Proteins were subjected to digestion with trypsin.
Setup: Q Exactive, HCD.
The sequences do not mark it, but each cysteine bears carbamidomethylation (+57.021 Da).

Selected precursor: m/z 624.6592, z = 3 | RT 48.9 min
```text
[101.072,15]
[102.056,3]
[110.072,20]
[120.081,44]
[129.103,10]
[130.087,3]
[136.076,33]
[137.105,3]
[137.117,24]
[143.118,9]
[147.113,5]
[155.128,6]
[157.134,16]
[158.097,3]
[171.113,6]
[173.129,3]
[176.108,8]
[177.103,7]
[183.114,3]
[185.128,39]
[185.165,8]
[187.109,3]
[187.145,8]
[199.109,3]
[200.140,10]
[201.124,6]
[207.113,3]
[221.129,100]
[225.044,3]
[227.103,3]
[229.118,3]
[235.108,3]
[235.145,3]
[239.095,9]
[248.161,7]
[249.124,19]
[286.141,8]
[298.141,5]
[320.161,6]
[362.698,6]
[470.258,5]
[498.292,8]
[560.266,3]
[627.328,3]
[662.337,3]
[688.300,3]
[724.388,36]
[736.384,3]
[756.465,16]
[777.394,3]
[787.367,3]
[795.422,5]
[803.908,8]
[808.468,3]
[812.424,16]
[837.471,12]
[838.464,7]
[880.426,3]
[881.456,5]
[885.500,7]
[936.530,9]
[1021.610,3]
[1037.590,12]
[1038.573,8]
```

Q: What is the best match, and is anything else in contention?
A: TFAYTNHTVLPEALER(+10)
How sure: 99%

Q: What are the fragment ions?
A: 185.128 [y1]; 498.292 [y4]; 724.388 [y6]; 362.698 [y6²⁺]; 837.471 [y7]; 1037.590 [y9]; 812.424 [y14²⁺]; 249.124 [b2]; 320.161 [b3]; 803.908 [y14-NH3²⁺]; 221.129 [a2]; 173.129 [internal-TV-CO]; 183.114 [internal-TV-H2O]; 199.109 [internal-PE-CO]; 201.124 [internal-TV]; 207.113 [internal-AY-CO]; 227.103 [internal-PE]; 235.108 [internal-AY]; 298.141 [internal-PEA]; 102.056 [E immonium]; 110.072 [H immonium]; 120.081 [F immonium]; 136.076 [Y immonium]

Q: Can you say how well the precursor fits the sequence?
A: Compared with the calculated m/z (624.6557), the error amounts to +5.6 ppm.

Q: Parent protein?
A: Glycogen phosphorylase, liver form (PYGL, P06737, Homo sapiens), residues 372 to 387.

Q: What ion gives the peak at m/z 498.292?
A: The ion at m/z 498.292 is y4, corresponding to the last 4 residues (ALER), charge 1+.